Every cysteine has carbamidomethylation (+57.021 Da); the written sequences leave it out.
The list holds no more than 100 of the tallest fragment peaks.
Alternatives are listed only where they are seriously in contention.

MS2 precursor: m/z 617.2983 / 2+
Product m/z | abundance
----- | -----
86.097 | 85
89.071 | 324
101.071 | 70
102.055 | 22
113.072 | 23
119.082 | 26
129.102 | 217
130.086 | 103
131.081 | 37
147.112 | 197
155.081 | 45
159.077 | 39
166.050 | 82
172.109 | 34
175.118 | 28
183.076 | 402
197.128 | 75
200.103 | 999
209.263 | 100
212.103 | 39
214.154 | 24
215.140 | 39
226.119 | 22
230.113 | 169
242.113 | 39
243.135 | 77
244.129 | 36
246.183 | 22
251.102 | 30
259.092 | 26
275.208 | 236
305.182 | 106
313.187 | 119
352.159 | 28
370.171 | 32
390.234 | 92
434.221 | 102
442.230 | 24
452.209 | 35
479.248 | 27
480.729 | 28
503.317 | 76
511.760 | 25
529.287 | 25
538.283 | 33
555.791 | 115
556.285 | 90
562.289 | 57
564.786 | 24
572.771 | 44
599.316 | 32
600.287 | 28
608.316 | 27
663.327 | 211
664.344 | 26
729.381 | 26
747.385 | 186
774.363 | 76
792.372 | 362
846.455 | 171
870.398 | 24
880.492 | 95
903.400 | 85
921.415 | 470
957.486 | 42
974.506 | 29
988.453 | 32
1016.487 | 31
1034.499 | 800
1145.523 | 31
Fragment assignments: 86.10 (imm L/I), 101.07 (imm Q), 102.06 (imm E), 129.10 (y1-H2O), 130.09 (y1-NH3), 131.08 (int. SA-CO), 147.11 (y1), 159.08 (int. SA), 172.11 (a2), 183.08 (b2-NH3), 200.10 (b2), 212.10 (int. TQ-H2O), 215.14 (int. LE-CO), 230.11 (int. TQ), 243.14 (int. LE), 259.09 (int. EE), 305.18 (y3), 313.19 (b3), 434.22 (y4), 442.23 (b4), 452.21 (y8-H2O++), 572.77 (y10-H2O++), 663.33 (y6), 774.36 (y7-H2O), 792.37 (y7), 903.40 (y8-H2O), 921.42 (y8), 1016.49 (y9-H2O), 1034.50 (y9), 1145.52 (y10-NH3)
Plausible peptides:
* AQLEETQESAK | 0.90
Modifications: none
Theoretical neutral mass: 1232.5885 Da
Protein's organism: Amycolatopsis mediterranei
Stretches of unproven order: A1-Q2, T6-Q7, S9-A10

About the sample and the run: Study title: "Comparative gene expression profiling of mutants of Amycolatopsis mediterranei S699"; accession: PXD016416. Sample from Amycolatopsis mediterranei S699. Conditions of this sample: material: cells. Digestion: trypsin. Analysis was carried out on Q Exactive.